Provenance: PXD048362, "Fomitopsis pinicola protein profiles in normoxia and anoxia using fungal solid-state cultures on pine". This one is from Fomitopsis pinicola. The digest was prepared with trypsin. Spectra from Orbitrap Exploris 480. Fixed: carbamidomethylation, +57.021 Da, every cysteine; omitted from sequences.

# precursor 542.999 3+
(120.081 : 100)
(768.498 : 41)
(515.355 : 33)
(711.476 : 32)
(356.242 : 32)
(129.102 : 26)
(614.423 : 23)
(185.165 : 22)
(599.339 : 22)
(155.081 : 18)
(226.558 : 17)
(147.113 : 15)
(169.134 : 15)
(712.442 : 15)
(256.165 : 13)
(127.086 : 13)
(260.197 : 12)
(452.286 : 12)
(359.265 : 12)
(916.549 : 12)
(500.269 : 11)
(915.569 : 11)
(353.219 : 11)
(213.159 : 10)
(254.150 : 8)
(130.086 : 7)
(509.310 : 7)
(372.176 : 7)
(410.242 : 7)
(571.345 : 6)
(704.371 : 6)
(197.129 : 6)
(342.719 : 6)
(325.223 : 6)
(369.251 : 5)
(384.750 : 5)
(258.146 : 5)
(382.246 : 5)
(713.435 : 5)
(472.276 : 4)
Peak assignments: 120.081 immonium F; 127.086 internal GP-CO; 129.102 y1-H2O; 130.086 y1-NH3; 147.113 y1; 155.081 internal GP; 169.134 internal PV-CO; 185.165 a2; 197.129 internal PV; 213.159 b2; 254.150 internal GPV; 256.165 internal VGV; 258.146 internal KE; 260.197 y2; 353.219 internal PVGV; 356.242 y7++; 359.265 y3; 369.251 internal GVVI; 372.176 internal EEI; 384.750 y8++; 452.286 b4-H2O; 500.269 internal KEEI; 515.355 y5; 571.345 a5; 599.339 b5; 614.423 y6; 711.476 y7; 768.498 y8; 915.569 y9
Best hit: IVKEEIFGPVGVVIK (0.99)
Modified residues: none | Cleavages seen: 10 of 14 | Measured neutral mass: 1625.975 Da